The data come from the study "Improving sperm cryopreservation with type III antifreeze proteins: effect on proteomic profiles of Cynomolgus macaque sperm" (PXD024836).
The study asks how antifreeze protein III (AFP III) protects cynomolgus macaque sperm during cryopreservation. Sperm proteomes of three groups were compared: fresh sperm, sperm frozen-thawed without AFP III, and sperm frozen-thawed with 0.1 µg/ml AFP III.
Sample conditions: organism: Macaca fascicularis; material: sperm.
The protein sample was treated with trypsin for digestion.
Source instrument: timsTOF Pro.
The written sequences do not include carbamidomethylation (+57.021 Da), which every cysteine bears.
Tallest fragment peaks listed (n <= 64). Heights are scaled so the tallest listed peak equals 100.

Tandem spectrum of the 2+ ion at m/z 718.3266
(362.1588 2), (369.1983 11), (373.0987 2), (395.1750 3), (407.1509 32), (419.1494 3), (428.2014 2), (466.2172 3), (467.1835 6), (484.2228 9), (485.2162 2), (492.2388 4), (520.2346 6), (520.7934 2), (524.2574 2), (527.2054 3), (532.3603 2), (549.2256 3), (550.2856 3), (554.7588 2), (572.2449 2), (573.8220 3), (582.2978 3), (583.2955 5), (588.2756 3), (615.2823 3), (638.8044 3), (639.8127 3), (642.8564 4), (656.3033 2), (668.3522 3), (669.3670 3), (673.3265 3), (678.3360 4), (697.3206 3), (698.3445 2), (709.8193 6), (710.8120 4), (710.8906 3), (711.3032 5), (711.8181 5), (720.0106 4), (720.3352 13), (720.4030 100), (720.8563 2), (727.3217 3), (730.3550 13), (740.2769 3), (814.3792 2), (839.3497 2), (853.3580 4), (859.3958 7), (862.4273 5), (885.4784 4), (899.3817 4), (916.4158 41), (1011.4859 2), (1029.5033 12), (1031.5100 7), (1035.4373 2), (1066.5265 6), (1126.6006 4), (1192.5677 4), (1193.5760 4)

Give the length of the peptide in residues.
Residue count: 12.

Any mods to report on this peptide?
Yes, the peptide carries deamidation on N9.

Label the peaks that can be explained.
369.1983 -> y3 +GHR, 484.2228 -> y4 +N(deam), 583.2955 -> y5 +V, 730.3550 -> y6 +F, 859.3958 -> y7 +E, 916.4158 -> y8 +G, 1029.5033 -> y9 +I, 1192.5677 -> y10 +Y, 407.1509 -> b3 +NEY, 520.2346 -> b4 +I, 853.3580 -> b7 +GEF, 899.3817 -> y8-NH3, 1011.4859 -> y9-H2O, 588.2756 -> y10-NH3++, 492.2388 -> a4, 709.8193 -> parent-NH3++, 1193.5760 -> y10 isotope

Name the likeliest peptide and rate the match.
NEYIGEFVN(deam)GHR [0.99]

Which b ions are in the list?
b3, b4 and b7.

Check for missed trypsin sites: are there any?
Missed cleavages: none.